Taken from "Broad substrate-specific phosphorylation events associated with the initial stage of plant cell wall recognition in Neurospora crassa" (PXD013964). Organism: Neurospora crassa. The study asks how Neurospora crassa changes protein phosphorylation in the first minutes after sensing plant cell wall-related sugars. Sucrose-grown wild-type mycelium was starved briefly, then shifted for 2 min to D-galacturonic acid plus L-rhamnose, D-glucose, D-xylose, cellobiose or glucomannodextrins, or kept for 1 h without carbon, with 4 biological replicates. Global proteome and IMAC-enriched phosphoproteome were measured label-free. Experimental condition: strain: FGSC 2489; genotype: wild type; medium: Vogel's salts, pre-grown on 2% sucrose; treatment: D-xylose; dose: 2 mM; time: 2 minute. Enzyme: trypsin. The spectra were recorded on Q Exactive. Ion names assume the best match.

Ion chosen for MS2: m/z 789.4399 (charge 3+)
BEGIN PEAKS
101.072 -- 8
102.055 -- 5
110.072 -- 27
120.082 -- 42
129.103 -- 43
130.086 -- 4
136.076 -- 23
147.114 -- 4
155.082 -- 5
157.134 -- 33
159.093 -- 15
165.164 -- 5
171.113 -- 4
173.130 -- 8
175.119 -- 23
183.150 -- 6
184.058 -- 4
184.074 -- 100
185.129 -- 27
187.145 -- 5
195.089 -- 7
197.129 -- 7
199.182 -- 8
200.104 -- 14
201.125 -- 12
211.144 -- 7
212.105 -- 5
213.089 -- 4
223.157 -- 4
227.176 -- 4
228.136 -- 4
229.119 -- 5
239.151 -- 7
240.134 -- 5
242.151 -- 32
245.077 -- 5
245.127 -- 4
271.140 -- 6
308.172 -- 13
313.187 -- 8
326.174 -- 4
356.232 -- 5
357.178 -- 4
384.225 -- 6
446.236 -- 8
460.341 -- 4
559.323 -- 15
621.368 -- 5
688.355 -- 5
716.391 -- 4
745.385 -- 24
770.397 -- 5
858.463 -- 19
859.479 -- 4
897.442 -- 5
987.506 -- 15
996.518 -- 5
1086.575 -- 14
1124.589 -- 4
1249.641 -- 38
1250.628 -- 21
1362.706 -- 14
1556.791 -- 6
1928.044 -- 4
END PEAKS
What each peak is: y1 (175.119) | y4 (446.236) | y5 (559.323) | y6 (688.355) | y7 (745.385) | y8 (858.463) | y9 (987.506) | y10 (1086.575) | y11 (1249.641) | y12 (1362.706) | y14 (1556.791) | b2 (185.129) | b3 (242.151) | b4 (313.187) | b5 (384.225) | y14-NH3²⁺ (770.397) | a2 (157.134) | a5 (356.232) | LG internal (171.113) | LS-CO internal (173.130) | GH internal (195.089) | LL-CO internal (199.182) | AGA internal (200.104) | LS internal (201.125) | LL internal (227.176) | VE internal (229.119) | AGAA internal (271.140) | LGH internal (308.172) | immonium E (102.055) | immonium H (110.072) | immonium Y (136.076)
Peptide matches:
1. LAGAALSLLGHIYVELGEIEAAR, probability 0.99
Modified residues: none
Formula: C107H176N28O32
Mass error: -1.1 ppm
Intensity explained: 55%
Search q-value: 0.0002
Order not fixed by the main ion series: L1-A2, L6-L9, G10-H11, E20-A22